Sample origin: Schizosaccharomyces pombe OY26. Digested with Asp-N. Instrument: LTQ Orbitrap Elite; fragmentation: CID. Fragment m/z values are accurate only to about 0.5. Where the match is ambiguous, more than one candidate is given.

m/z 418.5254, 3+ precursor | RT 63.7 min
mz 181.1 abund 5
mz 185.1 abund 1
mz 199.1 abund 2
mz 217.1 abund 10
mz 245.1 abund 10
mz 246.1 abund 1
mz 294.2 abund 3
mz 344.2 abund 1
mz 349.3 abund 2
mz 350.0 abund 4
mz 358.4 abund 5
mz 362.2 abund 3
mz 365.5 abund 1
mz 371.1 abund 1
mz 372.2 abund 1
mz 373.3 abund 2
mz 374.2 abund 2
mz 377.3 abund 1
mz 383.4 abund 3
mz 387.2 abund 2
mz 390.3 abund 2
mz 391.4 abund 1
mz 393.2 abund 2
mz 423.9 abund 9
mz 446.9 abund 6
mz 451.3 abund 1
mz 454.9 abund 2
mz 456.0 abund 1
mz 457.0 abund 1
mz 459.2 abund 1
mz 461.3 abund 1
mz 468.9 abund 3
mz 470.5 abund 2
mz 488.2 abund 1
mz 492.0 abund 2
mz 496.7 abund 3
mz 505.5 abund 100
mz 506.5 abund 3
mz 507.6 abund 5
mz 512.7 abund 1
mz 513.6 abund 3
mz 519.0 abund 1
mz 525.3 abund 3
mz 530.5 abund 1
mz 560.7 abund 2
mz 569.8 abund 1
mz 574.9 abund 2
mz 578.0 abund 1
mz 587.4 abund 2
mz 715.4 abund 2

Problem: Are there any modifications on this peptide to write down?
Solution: None to report.

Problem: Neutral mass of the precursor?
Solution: M = (m/z − 1.00728) × 3 = 1252.554 Da.

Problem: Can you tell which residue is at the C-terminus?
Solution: Valine, written V.

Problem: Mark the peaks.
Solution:
393.2,y3 +FKV
587.4,y5 +GH
294.2,y5²⁺
358.4,y6²⁺ +Q
423.9,y7²⁺ +M
505.5,y8²⁺ +Y
245.1,b2 +DE
217.1,a2

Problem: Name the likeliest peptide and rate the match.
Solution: DEYMQGHFKV
Reliability: 0.99

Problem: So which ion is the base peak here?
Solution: Peak m/z 505.5 -> y8²⁺: the last 8 residues (YMQGHFKV), charge 2+.

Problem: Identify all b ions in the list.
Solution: b2.

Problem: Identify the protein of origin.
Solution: Probable S-(hydroxymethyl)glutathione dehydrogenase 1 (SPBC1539.07c, P78870), residues 334 to 343.